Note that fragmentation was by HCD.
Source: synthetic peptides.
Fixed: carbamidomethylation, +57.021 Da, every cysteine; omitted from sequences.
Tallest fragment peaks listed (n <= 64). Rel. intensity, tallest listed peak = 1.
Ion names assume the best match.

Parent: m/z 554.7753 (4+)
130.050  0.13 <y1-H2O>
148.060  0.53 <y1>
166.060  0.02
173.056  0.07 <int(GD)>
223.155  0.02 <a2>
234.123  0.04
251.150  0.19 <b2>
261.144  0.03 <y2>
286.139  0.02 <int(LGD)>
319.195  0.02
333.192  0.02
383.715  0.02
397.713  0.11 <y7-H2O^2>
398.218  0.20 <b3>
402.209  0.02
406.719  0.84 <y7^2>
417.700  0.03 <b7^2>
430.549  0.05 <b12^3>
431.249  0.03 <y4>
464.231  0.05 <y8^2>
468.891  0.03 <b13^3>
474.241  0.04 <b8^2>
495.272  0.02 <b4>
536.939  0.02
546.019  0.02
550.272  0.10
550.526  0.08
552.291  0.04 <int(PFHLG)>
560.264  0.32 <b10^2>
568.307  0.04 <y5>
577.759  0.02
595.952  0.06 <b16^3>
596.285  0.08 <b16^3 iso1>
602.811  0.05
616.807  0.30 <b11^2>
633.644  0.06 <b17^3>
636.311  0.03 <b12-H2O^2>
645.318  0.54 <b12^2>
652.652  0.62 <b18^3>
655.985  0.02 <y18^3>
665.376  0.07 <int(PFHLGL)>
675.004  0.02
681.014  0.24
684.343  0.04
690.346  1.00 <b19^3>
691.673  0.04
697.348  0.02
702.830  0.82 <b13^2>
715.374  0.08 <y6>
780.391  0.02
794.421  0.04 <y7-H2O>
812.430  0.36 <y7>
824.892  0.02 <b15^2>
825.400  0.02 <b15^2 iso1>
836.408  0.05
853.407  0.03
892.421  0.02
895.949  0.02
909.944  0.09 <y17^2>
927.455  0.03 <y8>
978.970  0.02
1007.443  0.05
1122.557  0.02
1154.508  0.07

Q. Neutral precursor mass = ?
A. Multiplying (m/z − 1.00728) by 4 gives a neutral mass of 2215.072 Da.

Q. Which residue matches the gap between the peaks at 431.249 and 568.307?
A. The gap equals 137.058 and corresponds to histidine (H), which has a residue mass of 137.059.

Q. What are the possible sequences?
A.
1) LHFPSDHLGDLGDPFHLGLE (confident, 99%)

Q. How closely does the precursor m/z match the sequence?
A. theoretical_mz=554.7747; error=+1.0 ppm.